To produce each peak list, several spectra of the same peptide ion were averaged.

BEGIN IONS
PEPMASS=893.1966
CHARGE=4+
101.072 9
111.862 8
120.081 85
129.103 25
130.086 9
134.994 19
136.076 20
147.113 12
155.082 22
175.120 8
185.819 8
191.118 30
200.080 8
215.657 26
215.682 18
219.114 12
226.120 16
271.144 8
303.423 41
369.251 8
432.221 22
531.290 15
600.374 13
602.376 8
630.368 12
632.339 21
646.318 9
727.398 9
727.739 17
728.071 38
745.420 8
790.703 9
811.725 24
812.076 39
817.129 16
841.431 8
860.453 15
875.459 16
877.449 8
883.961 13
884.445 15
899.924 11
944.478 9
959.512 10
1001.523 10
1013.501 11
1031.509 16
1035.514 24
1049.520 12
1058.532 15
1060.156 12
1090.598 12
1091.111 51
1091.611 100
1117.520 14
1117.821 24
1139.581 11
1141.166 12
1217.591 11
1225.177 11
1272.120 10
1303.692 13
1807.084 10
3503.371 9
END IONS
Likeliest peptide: GPAAIQKN[Deamidated]YSPYYN[Deamidated]TIDDLKDQIVDLTVGNNK (highly likely)
PTMs: deamidation on N8 and deamidation on N14
Molecular formula: C158H245N39O55
Calculated monoisotopic mass: 3568.7573 Da
Share of listed intensity explained: 26%
Backbone bonds with an ion: 14 of 31
Interpreted peaks:
y1	147.113
y4	432.221
y5	531.290
y6	632.339
y7	745.420
y8	860.453
y9	959.512
y19(2+)	1058.532
b2	155.082
b3	226.120
b9	944.478
b10	1031.509
b12(2+)	646.318
b21(3+)	790.703
y1-H2O	129.103
y1-NH3	130.086
y7-H2O	727.398
y19-H2O(2+)	1049.520
b10-H2O	1013.501
internal-VGN	271.144
immonium Q	101.072
immonium Y	136.076

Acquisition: Species of origin: Escherichia coli. Fragmentation | HCD.